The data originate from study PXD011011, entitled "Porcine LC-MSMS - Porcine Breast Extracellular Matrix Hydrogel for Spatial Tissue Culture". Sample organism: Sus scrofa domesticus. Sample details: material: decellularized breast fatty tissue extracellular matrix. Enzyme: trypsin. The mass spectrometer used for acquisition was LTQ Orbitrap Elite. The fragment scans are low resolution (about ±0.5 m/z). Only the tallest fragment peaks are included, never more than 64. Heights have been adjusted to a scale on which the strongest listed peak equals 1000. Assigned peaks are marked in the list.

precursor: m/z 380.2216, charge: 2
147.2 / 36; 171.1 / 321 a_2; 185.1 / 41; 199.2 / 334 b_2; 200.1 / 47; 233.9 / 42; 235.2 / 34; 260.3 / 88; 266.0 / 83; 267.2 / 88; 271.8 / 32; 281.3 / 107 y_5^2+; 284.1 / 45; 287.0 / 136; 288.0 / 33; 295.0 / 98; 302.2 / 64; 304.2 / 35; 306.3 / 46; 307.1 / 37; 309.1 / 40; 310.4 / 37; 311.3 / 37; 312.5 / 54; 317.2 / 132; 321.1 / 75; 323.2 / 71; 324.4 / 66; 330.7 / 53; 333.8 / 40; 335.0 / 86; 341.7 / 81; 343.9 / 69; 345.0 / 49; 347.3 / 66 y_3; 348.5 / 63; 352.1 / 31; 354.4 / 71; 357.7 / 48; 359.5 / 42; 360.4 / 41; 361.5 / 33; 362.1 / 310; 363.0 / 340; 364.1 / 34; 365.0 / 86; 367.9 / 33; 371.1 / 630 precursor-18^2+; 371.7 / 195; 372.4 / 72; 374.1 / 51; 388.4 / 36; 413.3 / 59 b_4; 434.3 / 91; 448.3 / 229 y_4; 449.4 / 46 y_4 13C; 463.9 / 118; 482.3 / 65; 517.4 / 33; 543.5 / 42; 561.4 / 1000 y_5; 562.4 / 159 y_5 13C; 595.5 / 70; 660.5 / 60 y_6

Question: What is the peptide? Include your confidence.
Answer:
#1 VVITDGR | 85%

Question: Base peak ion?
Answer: That's y_5 at m/z 561.4, in other words the last 5 residues (ITDGR), charge 1+.

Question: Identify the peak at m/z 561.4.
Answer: m/z 561.4 corresponds to y_5, i.e. the last 5 residues (ITDGR), charge 1+.

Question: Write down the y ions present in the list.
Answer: y3, y4, y5 and y6.